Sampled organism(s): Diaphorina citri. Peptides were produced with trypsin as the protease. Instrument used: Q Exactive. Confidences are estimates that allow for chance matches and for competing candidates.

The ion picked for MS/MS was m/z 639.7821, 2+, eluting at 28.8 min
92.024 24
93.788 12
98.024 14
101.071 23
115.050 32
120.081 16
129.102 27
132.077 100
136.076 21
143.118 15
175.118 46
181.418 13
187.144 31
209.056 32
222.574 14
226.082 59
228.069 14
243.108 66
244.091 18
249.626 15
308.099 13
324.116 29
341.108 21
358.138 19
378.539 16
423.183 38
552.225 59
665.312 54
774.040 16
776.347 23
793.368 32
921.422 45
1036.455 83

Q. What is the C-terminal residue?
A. Arginine [R].

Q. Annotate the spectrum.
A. 175.118 (y1 +R); 324.116 (y2 +C[+45.9877]); 423.183 (y3 +V); 552.225 (y4 +E); 665.312 (y5 +I); 793.368 (y6 +Q); 921.422 (y7 +Q); 1036.455 (y8 +D); 243.108 (b2 +NQ); 358.138 (b3 +D); 776.347 (y6-NH3); 226.082 (b2-NH3); 341.108 (b3-NH3); 244.091 (int(QD)); 101.071 (Q immonium)

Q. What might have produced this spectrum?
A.
- NQDQQIEVC[+45.9877]R, 99%

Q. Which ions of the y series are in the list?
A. y1, y2, y3, y4, y5, y6, y7 and y8.

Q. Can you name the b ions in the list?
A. b2 and b3.

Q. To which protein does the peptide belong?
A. NADP-dependent malic enzyme-like (LOC103513943, A0A1S3D965), residues 88 to 97.